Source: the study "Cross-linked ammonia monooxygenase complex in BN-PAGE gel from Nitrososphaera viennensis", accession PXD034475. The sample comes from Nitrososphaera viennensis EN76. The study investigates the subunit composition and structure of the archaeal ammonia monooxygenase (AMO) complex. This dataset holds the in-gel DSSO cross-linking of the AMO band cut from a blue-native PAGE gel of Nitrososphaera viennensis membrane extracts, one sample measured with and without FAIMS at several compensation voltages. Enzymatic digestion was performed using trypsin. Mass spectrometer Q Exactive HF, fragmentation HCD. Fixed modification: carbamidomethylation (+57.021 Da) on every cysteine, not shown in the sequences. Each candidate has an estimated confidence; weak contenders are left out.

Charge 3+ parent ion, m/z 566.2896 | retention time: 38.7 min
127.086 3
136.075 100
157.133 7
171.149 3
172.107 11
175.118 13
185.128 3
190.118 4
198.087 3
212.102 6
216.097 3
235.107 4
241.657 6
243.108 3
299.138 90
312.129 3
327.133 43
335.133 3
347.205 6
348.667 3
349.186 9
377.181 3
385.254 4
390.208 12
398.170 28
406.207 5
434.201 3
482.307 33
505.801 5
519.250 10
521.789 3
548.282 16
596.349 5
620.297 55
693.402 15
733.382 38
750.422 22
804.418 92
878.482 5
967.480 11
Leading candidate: QNSITTSSQGPNPPIR
Probability: 0.99
Elemental formula: C70H117N23O26 | Error: -4.1 ppm | Stretches of unproven order: Q1-N2, S3-S8, P14-I15
Interpreted peaks: y1+ 175.118 | y4++ 241.657 | b2+ 243.108 | b3-H2O+ 312.129 | y6++ 347.205 | y3+ 385.254 | y4+ 482.307 | y5+ 596.349 | y6+ 693.402 | y7+ 750.422 | y8+ 878.482